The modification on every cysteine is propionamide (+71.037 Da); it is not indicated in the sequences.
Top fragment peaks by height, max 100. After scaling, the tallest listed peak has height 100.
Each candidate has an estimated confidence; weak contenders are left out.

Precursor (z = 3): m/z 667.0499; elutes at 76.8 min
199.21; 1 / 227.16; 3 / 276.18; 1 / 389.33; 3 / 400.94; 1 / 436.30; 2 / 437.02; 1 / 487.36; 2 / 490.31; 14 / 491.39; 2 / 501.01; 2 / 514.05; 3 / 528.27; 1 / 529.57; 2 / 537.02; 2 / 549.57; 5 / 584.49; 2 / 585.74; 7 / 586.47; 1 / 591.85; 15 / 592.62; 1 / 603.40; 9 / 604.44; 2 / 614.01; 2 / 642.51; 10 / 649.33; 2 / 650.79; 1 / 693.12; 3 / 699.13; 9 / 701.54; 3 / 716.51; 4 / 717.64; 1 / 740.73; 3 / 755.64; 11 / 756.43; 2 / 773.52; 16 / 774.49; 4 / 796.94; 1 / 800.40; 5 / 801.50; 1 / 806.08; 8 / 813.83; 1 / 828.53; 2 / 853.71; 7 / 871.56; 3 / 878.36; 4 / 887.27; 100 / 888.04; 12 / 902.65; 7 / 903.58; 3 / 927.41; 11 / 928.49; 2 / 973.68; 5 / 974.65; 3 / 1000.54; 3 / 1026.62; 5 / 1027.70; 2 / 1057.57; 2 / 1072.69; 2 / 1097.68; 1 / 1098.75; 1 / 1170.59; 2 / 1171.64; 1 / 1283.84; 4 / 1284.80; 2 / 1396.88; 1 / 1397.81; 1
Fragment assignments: b2 227.16, y3 389.33, y4 490.31, y4 iso1 491.39, b9^2+ 514.05, y10^2+ 537.02, b10^2+ 549.57, y5 603.40, y5 iso1 604.44, b12^2+ 642.51, b13^2+ 699.13, y6 716.51, y6 iso1 717.64, b14^2+ 755.64, y7 773.52, y7 iso1 774.49, b15^2+ 806.08, b7 828.53, b16-H2O^2+ 853.71, y16^2+ 887.27, y8 902.65, y8 iso1 903.58, b8 or b17^2+ 927.41, y9 973.68, y9 iso1 974.65, b9 1026.62, b9 iso1 1027.70, y10 1072.69, b10 1097.68, b10 iso1 1098.75
Proposed sequence: ILPFLDEVVAEGLITLEK (0.99)
Modifications: none
Cleavages seen: 10 of 17
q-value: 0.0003
Measured neutral mass: 1998.128 Da

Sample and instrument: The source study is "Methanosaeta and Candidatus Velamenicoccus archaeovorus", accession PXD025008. Sample conditions: run type: fraction series; organism: Methanosaeta and Candidatus Velamenicoccus archaeovorus (enrichment culture); material: cells; medium: methanogenic medium with limonene as carbon source; fraction: gel slice 10. Digestion enzyme: trypsin. Fragmentation was carried out by CID, with LTQ Orbitrap Velos as the instrument. Fragments were measured at unit resolution, so match them within 0.5 m/z.